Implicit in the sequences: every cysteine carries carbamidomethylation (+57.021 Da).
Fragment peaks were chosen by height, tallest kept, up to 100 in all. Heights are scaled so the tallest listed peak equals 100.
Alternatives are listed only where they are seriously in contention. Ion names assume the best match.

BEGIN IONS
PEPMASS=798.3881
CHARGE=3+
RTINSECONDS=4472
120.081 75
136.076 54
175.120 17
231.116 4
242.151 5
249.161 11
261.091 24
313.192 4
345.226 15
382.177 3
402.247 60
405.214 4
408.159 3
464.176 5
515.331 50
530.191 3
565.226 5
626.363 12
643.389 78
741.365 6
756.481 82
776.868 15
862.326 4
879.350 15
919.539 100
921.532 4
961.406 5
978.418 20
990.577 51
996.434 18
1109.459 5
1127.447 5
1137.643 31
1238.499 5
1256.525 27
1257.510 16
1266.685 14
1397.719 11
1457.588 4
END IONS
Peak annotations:
- 919.54: y8
- 756.48: y7
- 643.39: y6
- 120.08: F immonium
- 402.25: y4
- 136.08: Y immonium
- 990.58: y9
- 515.33: y5
- 1137.64: y10
- 1256.53: b12
- 261.09: internal ME
- 978.42: b10-H2O
- 996.43: b10
- 175.12: y1
- 345.23: y3
- 879.35: b9-H2O
- 1266.69: y11
- 626.36: y6-NH3
- 1397.72: y12
- 1238.50: b12-H2O
- 565.23: b5
- 464.18: b4
- 1109.46: b11-H2O
- 242.15: internal IQ
- 231.12: internal VM
- 1457.59: b14-NH3
- 405.21: internal YIQ
- 382.18: internal FAY
- 408.16: internal MEF
Interpretation: YGNETSSGTVMEFAYIQLGGLR
Certainty: confident, 99%
PTMs: none | Intensity explained: 92% | Bonds covered: 13 of 21 | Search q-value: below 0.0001 | Taxon: Brucella abortus | Observed mass: 2392.142 Da | Stretches of unproven order: Y1-E4, S6-V10, G20-L21

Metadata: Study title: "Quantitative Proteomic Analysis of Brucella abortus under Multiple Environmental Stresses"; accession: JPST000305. The origin of the sample is Brucella abortus. The sample: strain: 104-M; material: cells. Protease used: trypsin. The experiment used Q Exactive as its mass spectrometer.